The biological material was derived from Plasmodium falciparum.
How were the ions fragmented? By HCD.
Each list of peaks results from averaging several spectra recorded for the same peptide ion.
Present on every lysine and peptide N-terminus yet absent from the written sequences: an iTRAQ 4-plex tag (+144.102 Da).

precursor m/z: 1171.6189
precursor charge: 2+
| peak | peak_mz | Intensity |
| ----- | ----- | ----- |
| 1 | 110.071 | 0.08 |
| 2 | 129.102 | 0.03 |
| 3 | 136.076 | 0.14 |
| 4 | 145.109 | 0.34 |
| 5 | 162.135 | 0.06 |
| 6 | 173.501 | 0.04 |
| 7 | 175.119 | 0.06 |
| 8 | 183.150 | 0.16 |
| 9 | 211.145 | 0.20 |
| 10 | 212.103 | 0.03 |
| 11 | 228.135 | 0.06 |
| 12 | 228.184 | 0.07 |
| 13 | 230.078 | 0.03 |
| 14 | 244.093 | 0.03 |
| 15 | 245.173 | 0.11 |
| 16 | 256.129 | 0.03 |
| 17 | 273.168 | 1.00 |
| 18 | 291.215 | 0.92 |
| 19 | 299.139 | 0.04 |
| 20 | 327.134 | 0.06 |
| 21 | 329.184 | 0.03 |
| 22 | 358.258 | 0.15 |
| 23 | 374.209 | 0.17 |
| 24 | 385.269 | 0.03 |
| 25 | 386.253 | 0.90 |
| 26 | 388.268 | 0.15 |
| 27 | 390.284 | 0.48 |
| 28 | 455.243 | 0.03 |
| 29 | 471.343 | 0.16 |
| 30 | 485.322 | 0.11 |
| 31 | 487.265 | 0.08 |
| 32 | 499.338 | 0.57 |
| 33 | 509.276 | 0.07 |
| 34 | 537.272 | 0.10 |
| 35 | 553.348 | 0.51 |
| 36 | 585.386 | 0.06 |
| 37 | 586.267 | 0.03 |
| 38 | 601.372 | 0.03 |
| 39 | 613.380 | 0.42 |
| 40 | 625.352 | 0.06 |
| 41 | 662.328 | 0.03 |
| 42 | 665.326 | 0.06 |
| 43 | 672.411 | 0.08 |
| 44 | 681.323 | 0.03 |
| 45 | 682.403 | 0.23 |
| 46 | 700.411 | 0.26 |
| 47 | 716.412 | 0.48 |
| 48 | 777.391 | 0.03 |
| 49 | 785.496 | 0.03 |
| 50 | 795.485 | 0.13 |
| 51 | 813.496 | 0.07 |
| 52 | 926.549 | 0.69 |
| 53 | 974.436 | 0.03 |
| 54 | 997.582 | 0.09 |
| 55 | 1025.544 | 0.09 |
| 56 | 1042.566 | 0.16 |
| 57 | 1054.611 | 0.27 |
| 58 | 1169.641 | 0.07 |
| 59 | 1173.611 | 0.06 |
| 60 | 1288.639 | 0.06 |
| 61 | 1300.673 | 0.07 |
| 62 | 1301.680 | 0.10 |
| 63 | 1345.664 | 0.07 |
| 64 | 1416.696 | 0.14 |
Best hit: QIINSLNDMDGAPIYYVK 99%
Modified residues: only the fixed ones
Matched intensity: 89%
Bonds covered: 15 of 17
Order not fixed by the main ion series: N7-D8, P13-I14
Annotated peaks: 273.168 (b1) | 291.215 (y1) | 386.253 (b2) | 926.549 (y6) | 499.338 (b3) | 553.348 (y3) | 390.284 (y2) | 716.412 (y4) | 613.380 (b4) | 145.109 (whole tag) | 1054.611 (y8) | 700.411 (b5) | 682.403 (b5-H2O) | 211.145 (internal PI) | 374.209 (internal PIY) | 183.150 (internal PI-CO) | 1042.566 (b8) | 471.343 (a3) | 358.258 (a2) | 1416.696 (b12) | 136.076 (imm. Y) | 795.485 (b6-H2O) | 245.173 (a1) | 1301.680 (y10 iso1) | 537.272 (internal PIYY) | 997.582 (y7) | 1025.544 (b8-NH3) | 672.411 (a5) | 1169.641 (y9) | 1300.673 (y10) | 813.496 (b6) | 1345.664 (b11) | 585.386 (a4) | 1173.611 (b9) | 327.134 (internal YY) | 228.135 (internal IN) | 1288.639 (b10) | 299.139 (internal YY-CO) | 785.496 (a6) | 244.093 (internal DGA) | 230.078 (internal ND)